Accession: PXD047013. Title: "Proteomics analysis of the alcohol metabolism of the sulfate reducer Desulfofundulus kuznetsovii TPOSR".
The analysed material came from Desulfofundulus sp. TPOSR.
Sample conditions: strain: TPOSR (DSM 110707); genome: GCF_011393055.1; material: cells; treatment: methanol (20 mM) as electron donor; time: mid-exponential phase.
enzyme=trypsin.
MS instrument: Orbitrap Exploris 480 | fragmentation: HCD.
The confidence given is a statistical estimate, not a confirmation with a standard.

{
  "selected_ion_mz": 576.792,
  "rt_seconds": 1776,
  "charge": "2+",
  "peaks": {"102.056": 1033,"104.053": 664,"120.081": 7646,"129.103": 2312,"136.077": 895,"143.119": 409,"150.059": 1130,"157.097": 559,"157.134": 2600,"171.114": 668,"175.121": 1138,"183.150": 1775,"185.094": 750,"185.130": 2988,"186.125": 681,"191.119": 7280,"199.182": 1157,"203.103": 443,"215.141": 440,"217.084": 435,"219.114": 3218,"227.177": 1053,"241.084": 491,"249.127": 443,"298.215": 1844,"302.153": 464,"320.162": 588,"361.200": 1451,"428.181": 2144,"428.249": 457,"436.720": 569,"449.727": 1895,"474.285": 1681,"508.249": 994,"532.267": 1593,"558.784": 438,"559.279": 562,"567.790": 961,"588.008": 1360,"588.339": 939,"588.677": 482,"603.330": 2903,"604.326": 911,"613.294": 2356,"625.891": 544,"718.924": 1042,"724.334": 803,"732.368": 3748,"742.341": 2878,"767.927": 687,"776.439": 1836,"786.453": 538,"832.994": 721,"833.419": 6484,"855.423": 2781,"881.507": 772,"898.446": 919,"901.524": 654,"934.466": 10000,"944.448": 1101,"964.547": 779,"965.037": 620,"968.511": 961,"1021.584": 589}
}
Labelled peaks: {"y1 +R": 175.121, "y2 +W": 361.200, "y3 +I": 474.285, "y4 +E": 603.330, "y5 +E": 732.368, "y6 +T": 833.419, "y7 +T": 934.466, "b2 +AF": 219.114, "b3 +T": 320.162, "y8-H2O^2+": 532.267, "b3-H2O": 302.153, "a2": 191.119, "p-H2O^2+": 567.790, "int. TT-H2O": 185.094, "int. TT": 203.103, "int. FT": 249.127, "immonium E": 102.056, "immonium F": 120.081}
Likeliest peptide: AFTTEEIWR (confidence 99%)
Modified residues: none | Chemical formula: C53H77N13O16 | Calculated monoisotopic mass: 1151.5611 Da | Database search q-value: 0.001 | Precursor neutral mass: 1151.569 Da | Specificity: one end was not made by the enzyme | Order not fixed by the main ion series: A1-F2